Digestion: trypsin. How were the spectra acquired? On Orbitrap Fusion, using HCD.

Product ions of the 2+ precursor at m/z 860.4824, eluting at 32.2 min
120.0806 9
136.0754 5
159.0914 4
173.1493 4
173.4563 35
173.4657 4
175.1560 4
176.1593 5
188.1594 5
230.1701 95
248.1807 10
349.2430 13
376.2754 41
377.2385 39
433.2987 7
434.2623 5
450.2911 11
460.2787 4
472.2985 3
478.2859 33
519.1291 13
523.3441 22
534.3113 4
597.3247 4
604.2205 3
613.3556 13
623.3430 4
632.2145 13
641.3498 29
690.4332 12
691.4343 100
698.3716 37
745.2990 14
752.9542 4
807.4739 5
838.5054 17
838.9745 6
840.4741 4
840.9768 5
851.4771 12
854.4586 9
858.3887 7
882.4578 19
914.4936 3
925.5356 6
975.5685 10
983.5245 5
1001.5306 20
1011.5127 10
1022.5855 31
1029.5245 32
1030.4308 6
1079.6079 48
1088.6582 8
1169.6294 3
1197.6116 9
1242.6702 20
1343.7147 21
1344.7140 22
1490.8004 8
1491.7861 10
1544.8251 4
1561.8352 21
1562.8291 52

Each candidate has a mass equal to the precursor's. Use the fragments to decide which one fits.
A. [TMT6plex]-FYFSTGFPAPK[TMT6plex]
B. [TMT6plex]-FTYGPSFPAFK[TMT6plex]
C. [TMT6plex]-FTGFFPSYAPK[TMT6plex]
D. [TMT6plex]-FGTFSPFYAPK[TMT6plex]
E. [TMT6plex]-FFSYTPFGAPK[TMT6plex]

B = [TMT6plex]-FTYGPSFPAFK[TMT6plex].

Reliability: very strong
Labelled peaks: {"691.4343": "y4", "230.1701": "intact tag", "1079.6079": "y8", "376.2754": "y1", "377.2385": "b1", "698.3716": "b4", "478.2859": "b2", "1029.5245": "b7", "1022.5855": "y7", "641.3498": "b3", "523.3441": "y2", "1344.7140": "y10 iso1", "1343.7147": "y10", "1001.5306": "a7", "1242.6702": "y9", "882.4578": "b6", "838.5054": "y5", "349.2430": "a1", "613.3556": "a3", "851.4771": "parent-H2O++", "450.2911": "a2", "1011.5127": "b7-H2O", "1197.6116": "b9", "120.0806": "immonium F", "854.4586": "a6", "925.5356": "y6", "136.0754": "immonium Y", "460.2787": "b2-H2O", "623.3430": "b3-H2O"}